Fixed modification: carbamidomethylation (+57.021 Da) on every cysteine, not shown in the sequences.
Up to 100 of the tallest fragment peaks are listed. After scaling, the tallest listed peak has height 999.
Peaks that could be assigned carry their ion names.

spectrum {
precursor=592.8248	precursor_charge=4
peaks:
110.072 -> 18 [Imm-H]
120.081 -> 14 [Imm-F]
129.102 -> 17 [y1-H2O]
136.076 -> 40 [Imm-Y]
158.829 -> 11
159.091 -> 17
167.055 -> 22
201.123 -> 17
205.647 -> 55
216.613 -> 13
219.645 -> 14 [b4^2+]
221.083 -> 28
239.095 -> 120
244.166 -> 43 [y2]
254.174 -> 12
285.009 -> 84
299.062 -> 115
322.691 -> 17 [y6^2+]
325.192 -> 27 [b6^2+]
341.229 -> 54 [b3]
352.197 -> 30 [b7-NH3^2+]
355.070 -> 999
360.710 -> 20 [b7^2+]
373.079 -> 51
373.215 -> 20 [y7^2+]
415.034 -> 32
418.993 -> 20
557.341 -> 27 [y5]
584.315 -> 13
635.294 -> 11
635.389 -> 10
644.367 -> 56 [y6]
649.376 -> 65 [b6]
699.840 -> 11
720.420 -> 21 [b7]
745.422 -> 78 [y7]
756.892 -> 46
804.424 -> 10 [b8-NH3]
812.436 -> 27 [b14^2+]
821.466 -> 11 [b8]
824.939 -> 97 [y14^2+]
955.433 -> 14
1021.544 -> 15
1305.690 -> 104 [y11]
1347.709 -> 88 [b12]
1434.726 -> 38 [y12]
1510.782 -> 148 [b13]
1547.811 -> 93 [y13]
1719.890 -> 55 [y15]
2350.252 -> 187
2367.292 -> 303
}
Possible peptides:
* LRAPPNATLEHFYLTSGKQPK	99%
Precursor error: +0.1 ppm
Matched intensity: 36%
Cleavages seen: 13 of 20
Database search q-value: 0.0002
Protein: Ceramide synthase 2 (CERS2, Q96G23)
Location: 76-96
Organism: Homo sapiens
Order not fixed by the main ion series: L1-A3, P5-N6, H11-F12, G17-Q19, P20-K21

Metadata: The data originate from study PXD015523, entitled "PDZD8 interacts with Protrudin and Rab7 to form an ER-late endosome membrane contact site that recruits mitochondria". Derived from Homo sapiens. The sample: strain: HCT116; material: cells; treatment: DSP crosslinking; extract: immunoprecipitation, on-bead tryptic digest. Proteins were subjected to digestion with trypsin. The mass spectrometer was Q Exactive Plus. Note that fragments of known charge are reported as if singly charged.